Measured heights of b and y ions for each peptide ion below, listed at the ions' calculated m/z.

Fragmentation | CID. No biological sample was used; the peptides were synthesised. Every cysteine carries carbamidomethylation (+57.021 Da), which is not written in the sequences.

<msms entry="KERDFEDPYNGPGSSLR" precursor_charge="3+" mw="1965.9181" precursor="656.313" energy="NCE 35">
<Mz>288.203 308.674 337.185 338.674 375.235 394.206 403.196 414.246 460.709 462.267 475.738 509.235 519.289 524.265 529.273 581.778 590.767 616.341 646.299 647.789 673.363 676.341 719.833 724.826 753.336 787.406 796.852 805.384 840.368 855.398 896.910 919.919 920.411 950.469 1047.522 1162.549 1180.527 1294.570 1351.591</Mz>
<intensity>3.0 9.0 3.0 2.0 13.0 8.0 4.0 3.0 100.0 6.0 2.0 6.0 11.0 66.0 14.0 7.0 58.0 59.0 2.0 36.0 64.0 25.0 3.0 3.0 9.0 62.0 5.0 19.0 2.0 7.0 6.0 13.0 98.0 7.0 43.0 3.0 5.0 1.0 2.0</intensity>
<label>"y2" "y6 2+" "y7 2+" "b5 2+" "y3" "y8 2+" "b6 2+" "b3" "b7 2+" "y4" "y9 2+" "b8 2+" "y5" "y10 2+" "b4" "y11 2+" "b9 2+" "y6" "y12 2+" "b10 2+" "y7" "b5" "y13 2+" "b12 2+" "b13 2+" "y8" "b14 2+" "b6" "b15 2+" "y15 2+" "b16 2+" "y16 2+" "b7" "y9" "y10" "y11" "b9" "b10" "b11"</label>
</msms>

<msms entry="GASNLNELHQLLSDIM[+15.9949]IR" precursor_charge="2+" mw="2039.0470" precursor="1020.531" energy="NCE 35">
<Mz>435.238 548.323 663.349 686.310 750.381 799.394 855.964 863.466 912.985 936.453 956.501 976.550 1064.512 1104.608 1177.596 1241.667 1290.680 1354.751 1377.712 1483.794 1492.739 1597.837 1605.823 1865.943</Mz>
<intensity>10.0 50.0 15.0 40.0 55.0 45.0 15.0 50.0 35.0 65.0 25.0 60.0 50.0 60.0 100.0 90.0 85.0 35.0 10.0 15.0 55.0 15.0 20.0 5.0</intensity>
<label>"y3" "y4" "y5" "b7" "y6" "b8" "y14 2+" "y7" "y15 2+" "b9" "y16 2+" "y8" "b10" "y9" "b11" "y10" "b12" "y11" "b13" "y12" "b14" "y13" "b15" "b17"</label>
</msms>

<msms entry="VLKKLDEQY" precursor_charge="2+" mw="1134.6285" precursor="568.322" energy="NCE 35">
<Mz>182.081 213.160 291.721 310.140 341.255 349.234 413.755 439.182 462.245 469.350 477.785 518.787 554.209 582.434 667.293 697.461 795.388 826.503 923.483 954.562 1036.567</Mz>
<intensity>14.0 30.0 26.0 15.0 5.0 3.0 5.0 20.0 64.0 56.0 82.0 54.0 9.0 23.0 8.0 97.0 59.0 40.0 100.0 18.0 6.0</intensity>
<label>"y1" "b2" "b5 2+" "y2" "b3" "b6 2+" "b7 2+" "y3" "y7 2+" "b4" "b8 2+" "y8 2+" "y4" "b5" "y5" "b6" "y6" "b7" "y7" "b8" "y8"</label>
</msms>

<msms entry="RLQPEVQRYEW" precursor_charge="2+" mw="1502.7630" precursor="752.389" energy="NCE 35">
<Mz>270.192 312.677 362.211 391.185 398.251 426.240 440.719 495.304 497.203 504.291 553.767 585.823 617.796 624.346 650.344 653.304 674.338 723.415 781.363 851.473 880.431 1007.574 1009.474 1106.526 1234.585 1347.669</Mz>
<intensity>6.0 2.0 4.0 2.0 35.0 2.0 2.0 3.0 6.0 71.0 3.0 30.0 4.0 70.0 100.0 14.0 36.0 38.0 7.0 26.0 48.0 7.0 2.0 30.0 9.0 10.0</intensity>
<label>"b2" "b5 2+" "b6 2+" "y5 2+" "b3" "b7 2+" "y6 2+" "b4" "y3" "b8 2+" "y8 2+" "b9 2+" "y9 2+" "b5" "b10 2+" "y4" "y10 2+" "b6" "y5" "b7" "y6" "b8" "y7" "y8" "y9" "y10"</label>
</msms>

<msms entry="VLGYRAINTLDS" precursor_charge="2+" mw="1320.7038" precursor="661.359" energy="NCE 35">
<Mz>213.160 221.077 330.695 334.161 435.209 444.259 445.241 494.782 549.251 551.324 555.283 589.346 608.838 611.825 733.373 773.467 887.510 889.474 988.557 1101.641 1109.559</Mz>
<intensity>3.0 4.0 3.0 2.0 5.0 8.0 2.0 15.0 11.0 24.0 3.0 9.0 100.0 2.0 3.0 33.0 17.0 5.0 17.0 23.0 11.0</intensity>
<label>"b2" "y2" "b6 2+" "y3" "y4" "b8 2+" "y8 2+" "b9 2+" "y5" "b10 2+" "y10 2+" "b5" "b11 2+" "y11 2+" "y7" "b7" "b8" "y8" "b9" "b10" "y10"</label>
</msms>

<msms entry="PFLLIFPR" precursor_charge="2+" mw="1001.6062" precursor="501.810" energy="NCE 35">
<Mz>175.119 245.128 272.172 323.208 358.213 379.750 419.240 453.284 471.297 532.324 584.381 645.408 731.449 758.492 828.502 905.561</Mz>
<intensity>2.0 47.0 11.0 1.0 57.0 2.0 68.0 3.0 49.0 79.0 34.0 70.0 10.0 100.0 2.0 12.0</intensity>
<label>"y1" "b2" "y2" "y5 2+" "b3" "y6 2+" "y3" "y7 2+" "b4" "y4" "b5" "y5" "b6" "y6" "b7" "y7"</label>
</msms>

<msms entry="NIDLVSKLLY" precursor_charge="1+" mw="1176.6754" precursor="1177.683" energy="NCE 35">
<Mz>343.161 456.245 536.344 555.314 623.376 642.346 722.445 770.441 835.529 883.525 950.556 996.609</Mz>
<intensity>3.0 9.0 4.0 19.0 10.0 11.0 2.0 10.0 5.0 77.0 3.0 100.0</intensity>
<label>"b3" "b4" "y4" "b5" "y5" "b6" "y6" "b7" "y7" "b8" "y8" "b9"</label>
</msms>

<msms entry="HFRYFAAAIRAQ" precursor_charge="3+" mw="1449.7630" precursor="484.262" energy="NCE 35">
<Mz>147.076 218.114 221.121 244.153 279.672 285.135 302.653 315.190 350.709 374.215 376.187 411.706 424.243 441.236 447.224 487.299 505.775 539.285 558.336 583.825 604.299 617.336 629.373 652.854 657.359 700.410 751.367 822.405 893.442 964.479</Mz>
<intensity>4.0 2.0 6.0 3.0 2.0 5.0 2.0 3.0 1.0 9.0 18.0 52.0 3.0 29.0 44.0 2.0 1.0 4.0 31.0 22.0 5.0 6.0 25.0 34.0 100.0 10.0 4.0 9.0 3.0 1.0</intensity>
<label>"y1" "y2" "b3 2+" "y4 2+" "y5 2+" "b2" "b4 2+" "y6 2+" "y7 2+" "y3" "b5 2+" "b6 2+" "y8 2+" "b3" "b7 2+" "y4" "y9 2+" "b9 2+" "y5" "y10 2+" "b4" "b10 2+" "y6" "b11 2+" "y11 2+" "y7" "b5" "b6" "b7" "b8"</label>
</msms>

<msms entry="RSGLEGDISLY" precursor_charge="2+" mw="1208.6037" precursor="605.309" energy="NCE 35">
<Mz>182.081 295.165 382.197 414.246 458.230 495.281 514.772 543.289 667.330 715.337 796.372 828.421 915.453 966.478 1028.537</Mz>
<intensity>17.1 31.7 19.5 9.8 21.9 7.3 100.0 11.0 4.9 12.2 3.7 58.5 63.4 6.1 70.8</intensity>
<label>"y1" "y2" "y3" "b4" "b9 2+" "y4" "b10 2+" "b5" "y6" "b7" "y7" "b8" "b9" "y9" "b10"</label>
</msms>

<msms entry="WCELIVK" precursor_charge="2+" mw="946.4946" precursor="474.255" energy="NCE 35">
<Mz>147.113 246.181 301.200 347.117 359.265 381.215 589.244 601.392 702.328 761.423 801.396</Mz>
<intensity>16.0 40.0 2.0 43.0 16.0 1.0 8.0 100.0 15.0 49.0 17.0</intensity>
<label>"y1" "y2" "y5 2+" "b2" "y3" "y6 2+" "b4" "y5" "b5" "y6" "b6"</label>
</msms>

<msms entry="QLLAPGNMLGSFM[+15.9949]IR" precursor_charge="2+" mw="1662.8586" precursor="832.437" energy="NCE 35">
<Mz>242.150 355.234 426.271 435.238 582.307 619.805 655.323 669.339 694.388 711.865 726.360 768.407 825.429 839.444 938.513 970.485 995.534 1082.566 1084.528 1141.549 1238.602 1309.639 1422.723 1489.754</Mz>
<intensity>1.0 11.0 14.0 2.0 4.0 64.0 19.0 5.0 1.0 10.0 18.0 2.0 1.0 6.0 5.0 4.0 1.0 1.0 2.0 3.0 100.0 20.0 6.0 1.0</intensity>
<label>"b2" "b3" "b4" "y3" "y4" "y11 2+" "y12 2+" "y5" "b7" "y13 2+" "y6" "y14 2+" "b8" "y7" "b9" "y8" "b10" "b11" "y9" "y10" "y11" "y12" "y13" "b14"</label>
</msms>

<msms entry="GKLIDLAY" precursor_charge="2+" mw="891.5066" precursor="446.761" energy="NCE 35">
<Mz>182.081 186.124 253.118 299.208 356.224 366.202 412.292 418.250 481.229 527.319 594.313 640.403 707.397 711.440</Mz>
<intensity>58.0 5.0 19.0 3.0 8.0 7.0 79.0 4.0 55.0 11.0 4.0 18.0 7.0 100.0</intensity>
<label>"y1" "b2" "y2" "b3" "b7 2+" "y3" "b4" "y7 2+" "y4" "b5" "y5" "b6" "y6" "b7"</label>
</msms>